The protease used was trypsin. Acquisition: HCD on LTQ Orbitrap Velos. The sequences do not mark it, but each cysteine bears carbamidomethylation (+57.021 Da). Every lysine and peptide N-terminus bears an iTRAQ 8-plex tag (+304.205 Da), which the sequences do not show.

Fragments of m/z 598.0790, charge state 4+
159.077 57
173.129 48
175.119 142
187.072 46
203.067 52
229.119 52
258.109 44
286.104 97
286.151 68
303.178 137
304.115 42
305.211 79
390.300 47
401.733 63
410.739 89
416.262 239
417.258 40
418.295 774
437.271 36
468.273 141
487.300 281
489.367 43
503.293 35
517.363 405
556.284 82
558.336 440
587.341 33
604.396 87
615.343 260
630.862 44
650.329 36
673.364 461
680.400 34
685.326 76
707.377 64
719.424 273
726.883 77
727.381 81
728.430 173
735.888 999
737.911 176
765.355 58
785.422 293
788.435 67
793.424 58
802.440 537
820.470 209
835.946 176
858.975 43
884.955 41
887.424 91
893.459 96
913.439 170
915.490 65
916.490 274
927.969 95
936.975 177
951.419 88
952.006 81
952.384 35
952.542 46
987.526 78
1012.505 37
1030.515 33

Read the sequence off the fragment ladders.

In neutral form, the 4+ precursor at m/z 598.0790 has a mass of 2388.287 Da.

Start at 19.018 (water plus a proton) and follow the y series from the C-terminus:
y1 175.119: +156.101 = R
y2 303.178: +128.059 = Q
y3 416.262: +113.084 = L/I
y4 487.300: +71.038 = A
y5 558.336: +71.036 = A
y6 673.364: +115.028 = D
y8 915.490: +242.126 = a gap consistent with E + L/I
y9 1030.515: +115.025 = D
Delta (MH+ - last y): 1358.78 = a gap, left open

Reading from the N-terminal end, the b series starts at a proton (1.007):
b1 418.295: +417.288 = L/I with the terminal +304.21
b2 517.363: +99.068 = V
b3 604.396: +87.033 = S
b4 719.424: +115.028 = D
b5 820.470: +101.046 = T

Joining the ladders at b 820.470 and y 1030.515: 539.32 = a gap, left open

That gives LVSDT[539.32 Da]D[242.126 Da]DAALQR; these steps do not settle the rest. L is written for L/I.

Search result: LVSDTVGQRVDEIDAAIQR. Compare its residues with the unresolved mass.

The gap of 539.32 is VGQRV, calculated 539.318.
The gap of 242.126 is EI, calculated 242.127.
The whole peptide comes to 2388.292 Da, against 2388.287 measured.

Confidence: very high, 99%
Fragment annotation: 735.89 y13++; 418.30 b1+; 802.44 b12++; 673.36 y6+; 558.34 y5+; 517.36 b2+; 785.42 y14++; 487.30 y4+; 916.49 b14++; 719.42 b4+; 416.26 y3+; 820.47 b5+; 936.98 y17++; 835.95 y15++; 737.91 b11++; 175.12 y1+; 303.18 y2+; 286.10 internal-SDT-H2O; 893.46 y16++; 927.97 y17-H2O++; 604.40 b3+; 952.01 b15++; 727.38 y13-NH3++; 305.21 cleaved tag; 987.53 b16++; 726.88 y13-H2O++; 286.15 y2-NH3+; 915.49 y8+; 707.38 y12++; 793.42 b12-H2O++; 159.08 internal-DA-CO; 203.07 internal-SD; 229.12 internal-ID; 390.30 a1+; 187.07 internal-DA; 630.86 b9++; 258.11 internal-DAA; 489.37 a2+; 858.98 b13++; 304.12 internal-SDT; 417.26 y3+ isotope; 1012.51 y9-H2O+; 680.40 b10++; 1030.52 y9+